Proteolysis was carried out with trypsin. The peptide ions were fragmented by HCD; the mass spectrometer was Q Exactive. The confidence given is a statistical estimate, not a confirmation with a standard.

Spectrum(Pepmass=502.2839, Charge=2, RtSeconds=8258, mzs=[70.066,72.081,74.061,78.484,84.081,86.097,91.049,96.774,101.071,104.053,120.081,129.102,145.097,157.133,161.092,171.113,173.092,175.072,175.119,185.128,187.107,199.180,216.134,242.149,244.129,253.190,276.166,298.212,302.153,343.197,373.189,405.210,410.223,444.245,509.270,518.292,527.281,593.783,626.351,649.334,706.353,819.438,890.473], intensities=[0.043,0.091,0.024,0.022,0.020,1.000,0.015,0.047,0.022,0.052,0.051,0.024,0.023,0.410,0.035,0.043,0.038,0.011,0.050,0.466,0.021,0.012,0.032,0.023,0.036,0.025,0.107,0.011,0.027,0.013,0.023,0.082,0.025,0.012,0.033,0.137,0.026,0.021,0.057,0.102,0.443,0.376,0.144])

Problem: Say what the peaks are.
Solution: 74.061 -> immonium T, 86.097 -> immonium L/I, 104.053 -> immonium M, 157.133 -> a2, 171.113 -> int LG, 175.119 -> y1, 185.128 -> b2, 242.149 -> int ALG, 276.166 -> y2, 298.212 -> b3, 302.153 -> int LGM, 373.189 -> int ALGM, 405.210 -> y3, 410.223 -> y7++, 518.292 -> y4, 649.334 -> y5, 706.353 -> y6, 819.438 -> y7, 890.473 -> y8

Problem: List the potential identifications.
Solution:
* IALGMIETR - secure, 99%

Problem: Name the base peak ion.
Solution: That's immonium L/I at m/z 86.097, in other words the immonium ion of leucine or isoleucine.

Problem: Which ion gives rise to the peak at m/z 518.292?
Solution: The m/z 518.292 peak is y4, meaning the last 4 residues (IETR), charge 1+.